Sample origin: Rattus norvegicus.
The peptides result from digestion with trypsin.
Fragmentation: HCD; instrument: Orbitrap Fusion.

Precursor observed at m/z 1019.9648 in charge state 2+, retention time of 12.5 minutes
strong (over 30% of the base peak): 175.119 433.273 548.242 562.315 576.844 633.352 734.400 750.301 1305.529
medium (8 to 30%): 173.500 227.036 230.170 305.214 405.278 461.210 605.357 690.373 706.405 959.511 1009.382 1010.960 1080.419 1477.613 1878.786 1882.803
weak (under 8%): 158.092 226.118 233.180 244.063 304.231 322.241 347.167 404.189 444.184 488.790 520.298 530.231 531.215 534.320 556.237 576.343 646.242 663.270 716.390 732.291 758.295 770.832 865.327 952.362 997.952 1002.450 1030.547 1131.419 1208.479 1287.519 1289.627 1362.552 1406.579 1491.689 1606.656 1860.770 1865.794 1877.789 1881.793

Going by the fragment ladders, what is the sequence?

Charge 2+ and m/z 1019.9648 put the neutral mass of the precursor at 2037.915 Da.

y ions, from the C-terminus, starting at water plus a proton (19.018):
y1 175.119: +156.101 = R
y3 347.167: +172.048 = a gap that could be D + G
y4 404.189: +57.022 = G
y5 461.210: +57.021 = G
y6 548.242: +87.032 = S
y7 663.270: +115.028 = D
y8 750.301: +87.031 = S
y9 865.327: +115.026 = D
y10 952.362: +87.035 = S
y11 1009.382: +57.020 = G
y12 1080.419: +71.037 = A
y13 1208.479: +128.060 = Q
y14 1305.529: +97.050 = P
y15 1406.579: +101.050 = T
y16 1477.613: +71.034 = A
y17 1606.656: +129.043 = E
From the last y ion to the whole peptide (MH+): 432.27 = Q with the terminal +304.21

We read the b series from the N-terminus, starting from a proton (1.007):
b1 433.273: +432.266 = Q with the terminal +304.21
b2 562.315: +129.042 = E
b3 633.352: +71.037 = A
b4 734.400: +101.048 = T
b6 959.511: +225.111 = a gap that could be P + Q
b7 1030.547: +71.036 = A
b 1289.627: +259.080 = a gap that could be C(+57.02) + V, or M + Q
b 1491.689: +202.062 = a gap that could be A + M, or D + S

These steps get as far as [+304.2071]-QEATPQAGSDSDSGG<172.048>R, leaving the gaps open.

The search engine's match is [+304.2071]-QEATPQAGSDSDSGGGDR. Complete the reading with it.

172.048: GD, 172.048 by calculation
Calculated mass 2037.916 Da; observed 2037.915 Da.

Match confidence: very strong
Fragment matches: 175.119 is y1+ | 347.167 is y3+ | 404.189 is y4+ | 461.210 is y5+ | 548.242 is y6+ | 663.270 is y7+ | 750.301 is y8+ | 865.327 is y9+ | 952.362 is y10+ | 1009.382 is y11+ | 1080.419 is y12+ | 1208.479 is y13+ | 1305.529 is y14+ | 1406.579 is y15+ | 1477.613 is y16+ | 1606.656 is y17+ | 433.273 is b1+ | 562.315 is b2+ | 633.352 is b3+ | 734.400 is b4+ | 959.511 is b6+ | 1030.547 is b7+ | 1289.627 is b10+ | 1491.689 is b12+ | 158.092 is y1-NH3+ | 444.184 is y5-NH3+ | 530.231 is y6-H2O+ | 531.215 is y6-NH3+ | 646.242 is y7-NH3+ | 732.291 is y8-H2O+ | 1287.519 is y14-H2O+ | 716.390 is b4-H2O+ | 405.278 is a1+ | 534.320 is a2+ | 605.357 is a3+ | 706.405 is a4+ | 1010.960 is precursor-H2O++ | 226.118 is int. PQ | 556.237 is int. PQAGSD | 305.214 is tag ion